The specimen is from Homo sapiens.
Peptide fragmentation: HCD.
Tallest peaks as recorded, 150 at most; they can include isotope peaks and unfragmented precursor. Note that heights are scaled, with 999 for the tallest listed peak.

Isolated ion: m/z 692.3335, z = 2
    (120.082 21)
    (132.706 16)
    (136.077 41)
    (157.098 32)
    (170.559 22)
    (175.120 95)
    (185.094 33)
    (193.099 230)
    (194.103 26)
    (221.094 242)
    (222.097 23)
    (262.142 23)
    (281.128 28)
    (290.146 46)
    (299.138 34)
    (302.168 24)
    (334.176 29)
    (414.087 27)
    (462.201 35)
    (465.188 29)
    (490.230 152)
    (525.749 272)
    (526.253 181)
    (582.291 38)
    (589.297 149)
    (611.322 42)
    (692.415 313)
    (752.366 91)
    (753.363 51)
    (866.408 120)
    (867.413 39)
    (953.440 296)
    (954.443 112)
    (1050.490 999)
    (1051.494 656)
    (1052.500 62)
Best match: GYIPSNYVAEDR - secure, 99%
Mods: none
Precursor mass error: +4.2 ppm
Matched intensity: 89%
Bonds covered: 9 of 11
From protein: Tyrosine-protein kinase FRK (FRK, P42685)
Position in protein: 98-109
Observed mass: 1382.652 Da
Order not shown by the fragments: G1-Y2, A9-E10
Ion assignments: 175.120 (y_1), 290.146 (y_2), 490.230 (y_4), 589.297 (y_5), 752.366 (y_6), 866.408 (y_7), 953.440 (y_8), 1050.490 (y_9), 525.749 (y_9(2+)), 582.291 (y_10(2+)), 221.094 (b_2), 334.176 (b_3), 193.099 (a_2), 157.098 (internal PS-CO), 185.094 (internal PS), 281.128 (internal PSN-H2O), 299.138 (internal PSN), 462.201 (internal PSNY), 136.077 (Y immonium), 194.103 (a_2 M+1), 222.097 (b_2 M+1), 526.253 (y_9(2+) M+1), 753.363 (y_6 M+1), 867.413 (y_7 M+1), 954.443 (y_8 M+1), 1051.494 (y_9 M+1), 1052.500 (y_9 M+2)